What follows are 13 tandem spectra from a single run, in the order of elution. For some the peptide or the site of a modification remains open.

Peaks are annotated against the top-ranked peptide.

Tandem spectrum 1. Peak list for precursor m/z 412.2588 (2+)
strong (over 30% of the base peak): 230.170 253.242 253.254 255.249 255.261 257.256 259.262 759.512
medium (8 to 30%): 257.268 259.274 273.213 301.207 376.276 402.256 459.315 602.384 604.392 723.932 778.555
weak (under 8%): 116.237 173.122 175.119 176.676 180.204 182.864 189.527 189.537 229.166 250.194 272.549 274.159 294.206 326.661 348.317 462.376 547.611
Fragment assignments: nothing assigned
Candidate: unknown

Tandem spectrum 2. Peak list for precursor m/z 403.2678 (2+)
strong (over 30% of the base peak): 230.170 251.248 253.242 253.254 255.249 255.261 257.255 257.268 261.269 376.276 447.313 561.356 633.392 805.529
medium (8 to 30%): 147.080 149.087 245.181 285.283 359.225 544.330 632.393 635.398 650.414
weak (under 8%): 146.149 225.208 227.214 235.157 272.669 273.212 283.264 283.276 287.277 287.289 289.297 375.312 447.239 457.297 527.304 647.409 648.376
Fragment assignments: nothing assigned
Candidate: no peptide assigned

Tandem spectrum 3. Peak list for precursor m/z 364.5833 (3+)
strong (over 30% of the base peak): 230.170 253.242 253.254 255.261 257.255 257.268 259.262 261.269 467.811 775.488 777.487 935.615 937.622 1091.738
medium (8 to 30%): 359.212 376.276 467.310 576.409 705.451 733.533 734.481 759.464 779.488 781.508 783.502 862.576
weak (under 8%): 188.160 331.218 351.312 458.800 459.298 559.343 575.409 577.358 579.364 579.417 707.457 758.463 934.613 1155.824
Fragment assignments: nothing assigned
Candidate: no reliable match

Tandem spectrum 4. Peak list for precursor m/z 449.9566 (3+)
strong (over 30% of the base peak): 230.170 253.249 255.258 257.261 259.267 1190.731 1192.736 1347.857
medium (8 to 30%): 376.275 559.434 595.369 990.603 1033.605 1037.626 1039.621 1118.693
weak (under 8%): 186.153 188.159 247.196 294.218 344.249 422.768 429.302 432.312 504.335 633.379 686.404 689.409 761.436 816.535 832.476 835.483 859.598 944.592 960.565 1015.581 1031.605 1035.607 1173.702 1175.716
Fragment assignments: nothing assigned
Candidate: no confident match

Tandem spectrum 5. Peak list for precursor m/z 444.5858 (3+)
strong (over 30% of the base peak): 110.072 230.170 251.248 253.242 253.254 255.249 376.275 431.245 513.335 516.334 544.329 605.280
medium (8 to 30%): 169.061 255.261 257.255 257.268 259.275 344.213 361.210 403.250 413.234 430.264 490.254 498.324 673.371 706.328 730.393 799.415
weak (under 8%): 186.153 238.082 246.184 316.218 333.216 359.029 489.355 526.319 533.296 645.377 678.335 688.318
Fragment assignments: 110.072 (Imm-H), 230.170 (whole tag), 333.216 (a1), 361.210 (b1), 376.275 (y1), 413.234 (y5-NH3++), 490.254 (b2), 513.335 (y2), 605.280 (b3), 678.335 (a4), 688.318 (b4-H2O), 706.328 (b4)
Candidate: [+229.1629]-MEDTLHK[+229.1629] (90%)

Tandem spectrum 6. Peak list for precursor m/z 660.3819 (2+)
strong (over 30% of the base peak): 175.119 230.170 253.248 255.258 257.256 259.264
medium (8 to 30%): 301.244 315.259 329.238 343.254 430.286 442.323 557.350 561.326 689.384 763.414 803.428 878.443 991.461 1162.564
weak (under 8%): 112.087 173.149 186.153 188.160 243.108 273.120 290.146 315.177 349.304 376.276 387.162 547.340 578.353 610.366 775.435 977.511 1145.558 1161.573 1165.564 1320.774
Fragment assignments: 112.087 (Imm-R-NH3), 175.119 (y1), 230.170 (whole tag), 315.259 (a1), 343.254 (b1), 430.286 (y3), 442.323 (b2), 557.350 (b3), 763.414 (y5), 878.443 (y6), 977.511 (y7)
Candidate: [+229.1629]-LVDWM[+15.9949]VRR (30%)
Probably mixed in: [+229.1629]-VTMQNLNDR [z=2] - 290.146 (y2), 561.326 (b3), 689.384 (b4), 803.428 (b5), 991.461 (y8)

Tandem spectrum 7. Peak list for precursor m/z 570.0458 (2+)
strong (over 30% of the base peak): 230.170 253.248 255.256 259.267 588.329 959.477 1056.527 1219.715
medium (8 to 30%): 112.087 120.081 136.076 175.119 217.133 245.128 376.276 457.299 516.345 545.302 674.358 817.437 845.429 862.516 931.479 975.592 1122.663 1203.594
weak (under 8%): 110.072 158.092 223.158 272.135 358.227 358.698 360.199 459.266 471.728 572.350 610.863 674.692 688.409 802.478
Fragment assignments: nothing assigned
Candidate: none found

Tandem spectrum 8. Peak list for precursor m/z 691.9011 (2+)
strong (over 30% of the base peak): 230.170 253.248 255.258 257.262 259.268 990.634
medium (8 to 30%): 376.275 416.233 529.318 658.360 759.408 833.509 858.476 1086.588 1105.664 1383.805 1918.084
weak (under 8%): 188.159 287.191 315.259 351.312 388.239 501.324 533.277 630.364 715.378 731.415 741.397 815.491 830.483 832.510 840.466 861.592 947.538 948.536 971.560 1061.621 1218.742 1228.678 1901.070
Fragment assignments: nothing assigned
Candidate: unknown
Several fragments fit a peptide of similar m/z: [+229.1629]-GELETVLDEQK[+229.1629]K[+229.1629] [z=3] - 376.275 (y1), 416.233 (b2), 529.318 (b3), 658.360 (b4), 759.408 (b5), 858.476 (b6), 861.592 (y3), 971.560 (b7), 990.634 (y4), 1086.588 (b8), 1105.664 (y5), 1218.742 (y6)

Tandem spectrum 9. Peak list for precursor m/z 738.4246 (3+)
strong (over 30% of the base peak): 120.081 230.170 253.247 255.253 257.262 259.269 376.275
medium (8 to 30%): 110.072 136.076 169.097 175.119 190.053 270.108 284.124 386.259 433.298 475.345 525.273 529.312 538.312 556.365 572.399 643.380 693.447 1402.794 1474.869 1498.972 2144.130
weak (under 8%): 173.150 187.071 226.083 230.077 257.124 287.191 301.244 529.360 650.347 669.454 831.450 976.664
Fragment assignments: nothing assigned
Candidate: none found

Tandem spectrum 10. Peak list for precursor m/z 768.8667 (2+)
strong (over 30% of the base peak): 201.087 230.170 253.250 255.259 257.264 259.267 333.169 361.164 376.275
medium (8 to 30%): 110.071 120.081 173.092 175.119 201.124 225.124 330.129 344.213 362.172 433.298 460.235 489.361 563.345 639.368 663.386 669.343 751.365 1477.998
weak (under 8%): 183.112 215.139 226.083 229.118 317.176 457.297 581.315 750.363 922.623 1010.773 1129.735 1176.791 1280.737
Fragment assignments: nothing assigned
Candidate: no reliable match

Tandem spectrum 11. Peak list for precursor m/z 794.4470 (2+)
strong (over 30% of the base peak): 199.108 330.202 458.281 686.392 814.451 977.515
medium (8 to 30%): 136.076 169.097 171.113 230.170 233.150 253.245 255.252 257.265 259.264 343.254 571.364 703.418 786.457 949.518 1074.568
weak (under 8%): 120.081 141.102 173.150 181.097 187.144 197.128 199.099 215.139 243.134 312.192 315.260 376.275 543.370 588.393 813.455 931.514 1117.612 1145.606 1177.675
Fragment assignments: nothing assigned
Candidate: no confident match

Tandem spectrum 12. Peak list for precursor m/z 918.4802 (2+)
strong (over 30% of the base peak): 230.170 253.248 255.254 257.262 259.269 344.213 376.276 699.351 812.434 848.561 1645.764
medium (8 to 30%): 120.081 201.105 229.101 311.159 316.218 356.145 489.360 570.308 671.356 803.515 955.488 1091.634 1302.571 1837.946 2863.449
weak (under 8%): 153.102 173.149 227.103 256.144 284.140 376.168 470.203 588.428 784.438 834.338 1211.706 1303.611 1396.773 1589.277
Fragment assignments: nothing assigned
Candidate: unassigned

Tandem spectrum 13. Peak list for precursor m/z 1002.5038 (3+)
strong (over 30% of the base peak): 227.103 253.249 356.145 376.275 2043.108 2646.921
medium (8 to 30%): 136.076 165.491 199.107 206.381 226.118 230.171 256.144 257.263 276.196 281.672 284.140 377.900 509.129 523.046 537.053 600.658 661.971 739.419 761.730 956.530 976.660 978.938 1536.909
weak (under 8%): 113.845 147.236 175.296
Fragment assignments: nothing assigned
Candidate: no peptide assigned

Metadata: The sample analysed here came from Lathyrus oleraceus subsp. oleraceus. Recorded for this sample: material: seed protein isolate. Enzyme: trypsin. The mass spectrometer was Q Exactive.